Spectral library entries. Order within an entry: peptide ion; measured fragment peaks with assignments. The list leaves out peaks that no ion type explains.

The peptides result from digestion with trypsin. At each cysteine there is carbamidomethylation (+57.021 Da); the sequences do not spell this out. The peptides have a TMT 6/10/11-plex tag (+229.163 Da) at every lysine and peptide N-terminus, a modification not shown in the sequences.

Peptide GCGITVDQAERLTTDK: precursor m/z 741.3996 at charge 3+
230.170 | 999 tag ion
287.192 | 116 b1
376.275 | 757 y1
419.224 | 65 a2
447.222 | 117 b2
481.796 | 199 y6++
491.303 | 138 y2
504.242 | 214 b3
589.333 | 180 a4
592.350 | 197 y3
617.326 | 356 b4
636.856 | 129 y9-H2O++
637.354 | 156 y9-NH3++
645.863 | 658 y9++
693.396 | 248 y4
708.851 | 65 b11++
709.351 | 70 b11++ M+1
718.375 | 290 b5
806.480 | 191 y5
817.443 | 130 b6
915.450 | 136 b15-NH3++
932.469 | 618 b7
Match confidence: firm, 99%